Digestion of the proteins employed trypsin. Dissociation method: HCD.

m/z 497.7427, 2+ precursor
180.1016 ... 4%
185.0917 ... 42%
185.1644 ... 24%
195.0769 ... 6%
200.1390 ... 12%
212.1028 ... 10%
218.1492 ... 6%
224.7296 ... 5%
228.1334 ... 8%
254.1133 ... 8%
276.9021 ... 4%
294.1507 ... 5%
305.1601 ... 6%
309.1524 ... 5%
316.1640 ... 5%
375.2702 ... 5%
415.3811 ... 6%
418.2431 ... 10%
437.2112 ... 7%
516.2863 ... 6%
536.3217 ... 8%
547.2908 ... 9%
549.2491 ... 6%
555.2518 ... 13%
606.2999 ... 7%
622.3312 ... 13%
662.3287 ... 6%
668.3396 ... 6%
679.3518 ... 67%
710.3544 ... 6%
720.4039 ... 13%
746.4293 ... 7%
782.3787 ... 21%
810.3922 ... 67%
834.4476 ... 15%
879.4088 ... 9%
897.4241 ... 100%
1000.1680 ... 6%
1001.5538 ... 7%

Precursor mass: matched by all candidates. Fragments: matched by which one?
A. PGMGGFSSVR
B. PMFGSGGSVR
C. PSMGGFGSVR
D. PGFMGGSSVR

C

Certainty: 99%
Assigned peaks:
418.2431,y4
622.3312,y6
679.3518,y7
810.3922,y8
897.4241,y9
185.0917,b2
662.3287,y7-17
879.4088,y9-18